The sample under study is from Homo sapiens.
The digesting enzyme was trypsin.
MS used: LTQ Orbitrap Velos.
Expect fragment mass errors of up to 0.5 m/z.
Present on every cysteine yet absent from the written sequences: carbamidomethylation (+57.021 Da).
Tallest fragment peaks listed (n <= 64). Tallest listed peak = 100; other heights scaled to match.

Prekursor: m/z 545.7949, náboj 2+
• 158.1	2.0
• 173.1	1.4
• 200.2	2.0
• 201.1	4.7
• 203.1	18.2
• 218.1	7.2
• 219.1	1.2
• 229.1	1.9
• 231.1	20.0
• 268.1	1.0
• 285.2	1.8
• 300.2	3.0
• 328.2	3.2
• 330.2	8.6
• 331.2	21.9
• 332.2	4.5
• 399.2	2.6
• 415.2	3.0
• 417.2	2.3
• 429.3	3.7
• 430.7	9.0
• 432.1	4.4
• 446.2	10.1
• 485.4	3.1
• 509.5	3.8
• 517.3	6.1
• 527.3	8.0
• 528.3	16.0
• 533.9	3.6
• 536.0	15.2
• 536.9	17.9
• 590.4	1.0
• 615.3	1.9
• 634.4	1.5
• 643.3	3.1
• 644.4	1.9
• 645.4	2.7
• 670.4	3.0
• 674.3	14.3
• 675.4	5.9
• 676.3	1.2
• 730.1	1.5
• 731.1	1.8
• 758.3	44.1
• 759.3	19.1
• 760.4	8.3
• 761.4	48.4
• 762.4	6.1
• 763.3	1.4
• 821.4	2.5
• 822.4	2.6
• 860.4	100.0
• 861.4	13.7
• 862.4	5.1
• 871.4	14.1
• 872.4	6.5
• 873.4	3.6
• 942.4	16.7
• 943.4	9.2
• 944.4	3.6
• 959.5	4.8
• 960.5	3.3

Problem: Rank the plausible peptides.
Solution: MVVSEVDIAK (confidence 0.99)

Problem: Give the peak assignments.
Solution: 218.1 (y2) | 331.2 (y3) | 446.2 (y4) | 674.3 (y6) | 761.4 (y7) | 860.4 (y8) | 430.7 (y8^2+) | 959.5 (y9) | 231.1 (b2) | 330.2 (b3) | 417.2 (b4) | 645.4 (b6) | 760.4 (b7) | 873.4 (b8) | 200.2 (y2-18) | 201.1 (y2-17) | 429.3 (y4-17) | 527.3 (y5-18) | 942.4 (y9-17) | 399.2 (b4-18) | 203.1 (a2) | 528.3 (y5-17 or b5-18) | 536.9 (precursor-18^2+) | 675.4 (y6 iso1) | 762.4 (y7 iso1) | 861.4 (y8 iso1) | 943.4 (y9-17 iso1) | 960.5 (y9 iso1)